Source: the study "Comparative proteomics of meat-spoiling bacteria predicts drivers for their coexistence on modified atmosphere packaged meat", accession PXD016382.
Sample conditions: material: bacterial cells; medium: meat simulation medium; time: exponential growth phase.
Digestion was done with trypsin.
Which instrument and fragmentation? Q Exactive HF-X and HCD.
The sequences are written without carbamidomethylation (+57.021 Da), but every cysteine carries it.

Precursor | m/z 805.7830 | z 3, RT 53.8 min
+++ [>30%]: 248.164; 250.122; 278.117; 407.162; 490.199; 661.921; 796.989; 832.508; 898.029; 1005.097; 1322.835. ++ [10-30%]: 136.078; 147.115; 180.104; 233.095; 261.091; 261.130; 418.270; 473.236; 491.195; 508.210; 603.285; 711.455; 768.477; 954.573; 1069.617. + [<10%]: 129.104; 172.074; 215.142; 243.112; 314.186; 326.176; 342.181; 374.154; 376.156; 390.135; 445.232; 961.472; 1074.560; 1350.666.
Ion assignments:
147.115	y1
248.164	y2
418.270	y4
1322.835	y13
661.921	y13^2
711.455	y14^2
768.477	y15^2
796.989	y16^2
832.508	y17^2
898.029	y18^2
954.573	y19^2
1005.097	y20^2
1069.617	y21^2
278.117	b2
407.162	b3
508.210	b4
129.104	y1-H2O
261.091	b2-NH3
390.135	b3-NH3
490.199	b4-H2O
603.285	b5-H2O
250.122	a2
172.074	GN internal
215.142	TI internal
243.112	AGN internal
342.181	AGNV internal
374.154	MAGN internal
136.078	imm Y
Proposed peptides:
#1 NYETIMAGNVPATGRPVLLGITK (99%)
Mods: none; Formula: C107H179N29O32S; Precursor mass error: +11.6 ppm; Explained intensity: 88%; Bond coverage: 12 of 22; From protein: DNA-directed RNA polymerase subunit beta' (rpoC, A0A2R7ZTM7); Position in protein: 1104-1126; Taxon: Carnobacterium divergens; Neutral mass: 2414.327 Da